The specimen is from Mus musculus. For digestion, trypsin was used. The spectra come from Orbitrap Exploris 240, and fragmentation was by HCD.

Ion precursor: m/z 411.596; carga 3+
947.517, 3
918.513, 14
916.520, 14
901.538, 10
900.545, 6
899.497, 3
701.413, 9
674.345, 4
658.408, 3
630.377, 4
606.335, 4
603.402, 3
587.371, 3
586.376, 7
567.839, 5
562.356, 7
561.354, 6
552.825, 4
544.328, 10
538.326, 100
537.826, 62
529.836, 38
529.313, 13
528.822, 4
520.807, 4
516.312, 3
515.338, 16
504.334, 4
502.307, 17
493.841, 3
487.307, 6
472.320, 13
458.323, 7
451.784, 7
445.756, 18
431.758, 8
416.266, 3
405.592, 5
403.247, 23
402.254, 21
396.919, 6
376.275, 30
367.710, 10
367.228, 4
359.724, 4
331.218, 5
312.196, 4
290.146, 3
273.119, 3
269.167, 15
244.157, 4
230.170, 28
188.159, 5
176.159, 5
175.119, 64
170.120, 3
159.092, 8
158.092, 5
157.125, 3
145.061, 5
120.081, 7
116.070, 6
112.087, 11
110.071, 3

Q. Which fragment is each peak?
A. immonium R-NH3 at 112.087, y1-NH3 at 158.092, y1 at 175.119, tag ion at 230.170, y2-NH3 at 273.119, y2 at 290.146, b1 at 331.218, y4²⁺ at 359.724, b2 at 402.254, p-H2O³⁺ at 405.592, y5²⁺ at 416.266, y6²⁺ at 451.784, b5²⁺ at 472.320, b3 at 515.338, b6²⁺ at 529.836, internal AK[TMT6plex]D at 544.328, b4 at 586.376, y3-NH3 at 630.377, y4-NH3 at 701.413

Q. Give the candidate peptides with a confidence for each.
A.
* [TMT6plex]-TALAK[TMT6plex]DR [secure, 99%]

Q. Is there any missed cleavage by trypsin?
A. 1 (after K5).

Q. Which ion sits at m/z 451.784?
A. The signal at m/z 451.784 corresponds to y6²⁺, namely the last 6 residues (ALAKDR), charge 2+.